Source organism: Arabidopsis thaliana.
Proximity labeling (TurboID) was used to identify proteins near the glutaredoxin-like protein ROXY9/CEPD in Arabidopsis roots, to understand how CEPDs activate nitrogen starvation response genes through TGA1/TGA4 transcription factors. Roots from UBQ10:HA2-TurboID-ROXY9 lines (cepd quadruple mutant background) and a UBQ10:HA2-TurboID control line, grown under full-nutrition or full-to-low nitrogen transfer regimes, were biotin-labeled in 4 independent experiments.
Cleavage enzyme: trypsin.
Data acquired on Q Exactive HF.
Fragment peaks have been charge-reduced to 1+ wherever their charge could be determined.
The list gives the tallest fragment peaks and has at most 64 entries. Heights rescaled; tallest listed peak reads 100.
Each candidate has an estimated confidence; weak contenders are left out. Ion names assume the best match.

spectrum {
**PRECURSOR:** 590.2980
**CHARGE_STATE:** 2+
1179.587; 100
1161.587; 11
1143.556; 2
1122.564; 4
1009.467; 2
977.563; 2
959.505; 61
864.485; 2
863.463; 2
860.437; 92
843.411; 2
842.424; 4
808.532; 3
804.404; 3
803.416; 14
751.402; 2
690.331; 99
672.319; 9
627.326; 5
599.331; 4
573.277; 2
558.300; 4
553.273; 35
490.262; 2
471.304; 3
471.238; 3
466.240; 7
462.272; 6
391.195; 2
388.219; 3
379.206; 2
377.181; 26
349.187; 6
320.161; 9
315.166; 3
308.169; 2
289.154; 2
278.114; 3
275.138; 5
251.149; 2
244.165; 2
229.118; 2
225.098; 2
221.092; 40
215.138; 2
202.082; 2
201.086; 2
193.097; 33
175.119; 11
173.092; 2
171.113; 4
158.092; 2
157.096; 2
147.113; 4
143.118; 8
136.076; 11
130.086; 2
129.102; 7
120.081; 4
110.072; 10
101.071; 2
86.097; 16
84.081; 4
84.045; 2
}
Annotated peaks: 175.119 y1 +R, 379.206 y3 +GF, 466.240 y4 +S, 553.273 y5 +S, 690.331 y6 +H, 803.416 y7 +I, 860.437 y8 +G, 959.505 y9 +V, 1122.564 y10 +Y, 221.092 b2 +GY, 320.161 b3 +V, 377.181 b4 +G, 490.262 b5 +I, 627.326 b6 +H, 158.092 y1-NH3, 672.319 y6-H2O, 842.424 y8-H2O, 843.411 y8-NH3, 193.097 a2, 349.187 a4, 462.272 a5, 599.331 a6, 1179.587 precursor, 129.102 internal VG-CO, 143.118 internal GI-CO, 157.096 internal VG, 171.113 internal GI, 225.098 internal HS, 251.149 internal IH, 308.169 internal GIH, 86.097 immonium L/I, 110.072 immonium H, 120.081 immonium F, 136.076 immonium Y
Rank 1: GYVGIHSSGFR (confidence 99%)
Elemental formula: C53H78N16O15
Calculated monoisotopic mass: 1178.5833 Da
Intensity explained: 88%
Neutral mass: 1178.581 Da
Residues the ladder does not order: G9-F10